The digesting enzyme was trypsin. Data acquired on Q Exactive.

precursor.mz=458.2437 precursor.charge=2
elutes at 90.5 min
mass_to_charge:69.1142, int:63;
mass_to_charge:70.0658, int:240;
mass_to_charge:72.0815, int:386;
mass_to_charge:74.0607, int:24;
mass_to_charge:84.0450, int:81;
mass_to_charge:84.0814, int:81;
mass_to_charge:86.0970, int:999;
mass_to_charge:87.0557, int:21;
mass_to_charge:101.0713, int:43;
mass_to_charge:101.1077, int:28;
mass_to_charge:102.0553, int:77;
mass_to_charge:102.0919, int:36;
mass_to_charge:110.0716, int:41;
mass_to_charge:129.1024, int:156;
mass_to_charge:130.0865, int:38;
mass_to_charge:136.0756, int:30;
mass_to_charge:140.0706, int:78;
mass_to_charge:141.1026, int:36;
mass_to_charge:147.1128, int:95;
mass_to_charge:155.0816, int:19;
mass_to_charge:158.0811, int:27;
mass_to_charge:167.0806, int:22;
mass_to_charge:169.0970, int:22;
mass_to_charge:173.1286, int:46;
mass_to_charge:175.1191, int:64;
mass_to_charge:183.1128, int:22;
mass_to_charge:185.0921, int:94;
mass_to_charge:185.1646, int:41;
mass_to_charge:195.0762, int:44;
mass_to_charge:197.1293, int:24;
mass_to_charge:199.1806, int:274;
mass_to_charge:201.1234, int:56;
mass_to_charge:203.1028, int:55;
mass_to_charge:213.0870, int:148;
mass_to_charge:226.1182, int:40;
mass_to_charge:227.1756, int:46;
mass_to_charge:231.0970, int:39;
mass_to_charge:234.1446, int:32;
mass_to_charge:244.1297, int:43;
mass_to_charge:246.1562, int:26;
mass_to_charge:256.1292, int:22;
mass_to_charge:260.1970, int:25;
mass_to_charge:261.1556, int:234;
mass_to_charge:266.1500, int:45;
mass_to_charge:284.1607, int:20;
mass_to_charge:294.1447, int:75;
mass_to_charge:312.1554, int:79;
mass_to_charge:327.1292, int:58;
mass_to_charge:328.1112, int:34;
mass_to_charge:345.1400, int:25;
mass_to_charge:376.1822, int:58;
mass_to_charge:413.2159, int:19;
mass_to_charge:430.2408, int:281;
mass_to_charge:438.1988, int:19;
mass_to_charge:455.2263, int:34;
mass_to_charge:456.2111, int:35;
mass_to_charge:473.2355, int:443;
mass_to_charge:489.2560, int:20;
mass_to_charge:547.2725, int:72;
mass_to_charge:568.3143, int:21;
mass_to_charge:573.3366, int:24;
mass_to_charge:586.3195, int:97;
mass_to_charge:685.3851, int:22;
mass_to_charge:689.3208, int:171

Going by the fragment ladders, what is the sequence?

The neutral mass of the precursor (m/z 458.2437, 2+) is 914.473 Da.

The y-ion series, read from the C-terminus, with a start of 19.018 (water plus a proton):
y1 147.1128: +128.0950 = K
y2 261.1556: +114.0428 = N
y3 376.1822: +115.0266 = D
y4 473.2355: +97.0533 = P
y5 586.3195: +113.0840 = L/I
y6 685.3851: +99.0656 = V
Whole peptide (MH+) minus the last y ion: 230.10 = a gap that could be E + T, or M + V

Sequence with mass gaps: (230.10 Da)VLPDNK. Read L as L or I.

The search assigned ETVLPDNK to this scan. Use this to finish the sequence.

Gap 230.10 -> ET (230.090)
Calculated mass 914.471 Da; observed 914.473 Da.

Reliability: 0.99
Ion assignments: imm P at 70.07, imm V at 72.08, imm T at 74.06, imm E-H2O at 84.05, imm K-NH3 at 84.08, imm L/I at 86.10, imm N at 87.06, imm K at 101.11, a1 at 102.06, y1-H2O at 129.10, y1-NH3 at 130.09, y1 at 147.11, internal-TV-CO at 173.13, internal-TV-H2O at 183.11, internal-TV at 201.12, a2 at 203.10, b2-H2O at 213.09, b2 at 231.10, y2-NH3 at 244.13, y2 at 261.16, b3-H2O at 312.16, internal-PDN at 327.13, y3 at 376.18, y4-H2O at 455.23, y4-NH3 at 456.21, y4 at 473.24, y5-H2O at 568.31, y5 at 586.32, y6 at 685.39